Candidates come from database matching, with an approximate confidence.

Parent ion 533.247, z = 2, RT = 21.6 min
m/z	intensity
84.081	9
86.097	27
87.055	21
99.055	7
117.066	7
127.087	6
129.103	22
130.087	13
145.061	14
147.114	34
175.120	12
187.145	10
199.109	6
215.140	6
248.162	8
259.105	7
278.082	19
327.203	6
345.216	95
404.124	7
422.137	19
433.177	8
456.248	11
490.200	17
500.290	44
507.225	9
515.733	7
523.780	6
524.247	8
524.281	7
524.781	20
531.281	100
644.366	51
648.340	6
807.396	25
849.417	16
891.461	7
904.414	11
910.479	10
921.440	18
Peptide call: GSNM[Dioxidation]LGEPTK (prob. 0.90)
Elemental formula: C42H72N12O18S | Monoisotopic mass: 1064.4808 Da | Explained intensity: 73% | Cleavages seen: 7 of 9 | Neutral mass: 1064.479 Da | Residues the ladder does not order: G1-S2, G6-E7
Peak assignments:
* 531.28 = y5
* 345.22 = y3
* 644.37 = y6
* 147.11 = y1
* 86.10 = Imm-L/I
* 807.40 = y7
* 129.10 = y1-H2O
* 87.06 = Imm-N
* 422.14 = b4
* 278.08 = internal NM[Dioxidation]
* 921.44 = y8
* 145.06 = b2
* 130.09 = y1-NH3
* 456.25 = y4-H2O
* 904.41 = y8-NH3
* 84.08 = Imm-K-NH3
* 248.16 = y2
* 524.25 = precursor-H2O++
* 259.11 = b3
* 117.07 = a2
* 404.12 = b4-H2O
* 199.11 = internal PT
* 327.20 = y3-H2O

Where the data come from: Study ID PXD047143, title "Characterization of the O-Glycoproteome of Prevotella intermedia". The sample was sourced from Prevotella intermedia ATCC 25611 = DSM 20706. Conditions of this sample: strain: ATCC 25611. Digest: trypsin. The peptides were measured on Orbitrap Fusion Lumos.